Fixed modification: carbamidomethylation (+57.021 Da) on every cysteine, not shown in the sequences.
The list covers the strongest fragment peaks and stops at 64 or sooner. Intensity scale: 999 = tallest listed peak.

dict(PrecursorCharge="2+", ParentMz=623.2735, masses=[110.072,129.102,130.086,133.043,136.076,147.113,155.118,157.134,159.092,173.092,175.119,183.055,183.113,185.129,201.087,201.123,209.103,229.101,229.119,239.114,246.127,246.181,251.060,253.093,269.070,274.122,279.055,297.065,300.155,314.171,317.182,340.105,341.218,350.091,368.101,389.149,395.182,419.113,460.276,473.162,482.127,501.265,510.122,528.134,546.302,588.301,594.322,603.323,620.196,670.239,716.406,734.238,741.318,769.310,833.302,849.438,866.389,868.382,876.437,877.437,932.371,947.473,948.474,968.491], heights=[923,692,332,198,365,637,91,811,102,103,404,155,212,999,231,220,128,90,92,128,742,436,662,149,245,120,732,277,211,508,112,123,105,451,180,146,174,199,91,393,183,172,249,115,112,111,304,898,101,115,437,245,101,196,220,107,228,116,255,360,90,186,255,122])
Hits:
#1 LAEVVNM(ox)HDSD [99%]
Modified residues: oxidation on M7
Calculated monoisotopic mass: 1244.5343 Da
Backbone bonds with an ion: 6 of 10
Measured neutral mass: 1244.532 Da
Residues whose order the peaks leave open: L1-A2, H8-D11
Peak identities: immonium H (110.07); a2 (157.13); b2 (185.13); AEV internal (300.16); b3 (314.17); y4 (473.16); y5 (620.20); y6-CH4SO (670.24); y6 (734.24); y7-CH4SO (769.31); y7 (833.30); y8-CH4SO (868.38); y8 (932.37)

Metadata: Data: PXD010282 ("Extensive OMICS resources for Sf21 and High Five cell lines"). The study's record names Spodoptera frugiperda and Trichoplusia ni. Experimental condition: strain: Sf21; material: cells; extract: tryptic peptides, high pH reversed-phase prefractionated; method: MaxQuant Andromeda peak list, HCD FTMS. Proteolytic enzyme: trypsin. Fragment peaks have been charge-reduced to 1+ wherever their charge could be determined.